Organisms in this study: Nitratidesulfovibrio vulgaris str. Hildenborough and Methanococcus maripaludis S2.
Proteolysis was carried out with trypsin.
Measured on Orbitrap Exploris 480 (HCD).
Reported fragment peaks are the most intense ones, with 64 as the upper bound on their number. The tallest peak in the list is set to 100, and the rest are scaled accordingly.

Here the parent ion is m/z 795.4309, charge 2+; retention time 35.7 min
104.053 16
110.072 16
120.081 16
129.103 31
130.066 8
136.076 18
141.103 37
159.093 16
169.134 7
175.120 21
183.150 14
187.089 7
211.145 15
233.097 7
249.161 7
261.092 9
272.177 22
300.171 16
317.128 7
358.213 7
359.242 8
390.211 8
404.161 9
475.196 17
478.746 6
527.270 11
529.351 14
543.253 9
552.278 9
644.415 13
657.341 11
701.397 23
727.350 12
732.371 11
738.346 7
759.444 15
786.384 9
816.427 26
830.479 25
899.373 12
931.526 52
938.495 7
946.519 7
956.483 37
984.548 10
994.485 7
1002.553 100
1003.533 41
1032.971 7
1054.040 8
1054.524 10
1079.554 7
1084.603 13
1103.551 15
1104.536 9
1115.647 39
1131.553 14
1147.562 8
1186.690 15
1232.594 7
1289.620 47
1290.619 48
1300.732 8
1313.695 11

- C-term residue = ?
  R = arginine.

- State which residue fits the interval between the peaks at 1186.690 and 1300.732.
  Subtraction gives 114.042, which matches the residue mass of asparagine (N) (114.043).

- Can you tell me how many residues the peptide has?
  It has 16 residues.

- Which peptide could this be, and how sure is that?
  ASMNALATADTLAALR
Posterior probability: 0.90

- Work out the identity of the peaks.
  y1 +R (175.120); y3 +AL (359.242); y6 +TLA (644.415); y7 +D (759.444); y8 +A (830.479); y9 +T (931.526); y10 +A (1002.553); y11 +L (1115.647); y12 +A (1186.690); y13 +N (1300.732); b4 (404.161); b5 +A (475.196); y10-H2O (984.548); internal MNA (317.128); immonium M (104.053)
Another precursor seems to contribute: IWGTEWDGDAVLAR (2+), giving b2 (300.171); y5 (529.351); y7 (701.397); y8 (816.427); y10 (1131.553); y11 (1232.594); y12 (1289.620)